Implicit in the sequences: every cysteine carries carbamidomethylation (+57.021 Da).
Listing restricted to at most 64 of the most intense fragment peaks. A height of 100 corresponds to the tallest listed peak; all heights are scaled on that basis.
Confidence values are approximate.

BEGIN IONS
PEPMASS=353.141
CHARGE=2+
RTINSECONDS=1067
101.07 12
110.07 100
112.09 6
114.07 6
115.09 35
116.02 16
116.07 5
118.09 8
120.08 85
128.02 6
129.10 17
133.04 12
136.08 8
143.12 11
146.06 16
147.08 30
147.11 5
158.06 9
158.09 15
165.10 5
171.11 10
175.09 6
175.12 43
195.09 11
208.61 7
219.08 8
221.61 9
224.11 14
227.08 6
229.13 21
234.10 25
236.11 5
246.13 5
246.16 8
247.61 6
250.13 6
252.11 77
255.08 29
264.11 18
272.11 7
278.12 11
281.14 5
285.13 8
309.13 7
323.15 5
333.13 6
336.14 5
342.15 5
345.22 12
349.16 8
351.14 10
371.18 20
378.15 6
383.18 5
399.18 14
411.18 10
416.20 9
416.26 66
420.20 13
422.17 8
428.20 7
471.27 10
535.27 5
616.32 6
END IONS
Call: GGHFCGA (0.80) / something unlisted (0.20)
Neutral mass: 704.267 Da
Fragment ions: 110.07 (immonium H) | 120.08 (immonium F) | 133.04 (immonium C(cam)) | 147.08 (y2) | 224.11 (a3) | 234.10 (b3-18) | 252.11 (b3) | 342.15 (int GHF) | 371.18 (a4) | 399.18 (b4)

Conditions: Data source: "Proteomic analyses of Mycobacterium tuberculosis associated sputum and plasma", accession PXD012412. The study covers Mycobacterium tuberculosis and Homo sapiens. Recorded for this sample: extract: FASP tryptic digest. The proteins had been digested by trypsin. The instrument was Q Exactive, and the fragmentation method was HCD.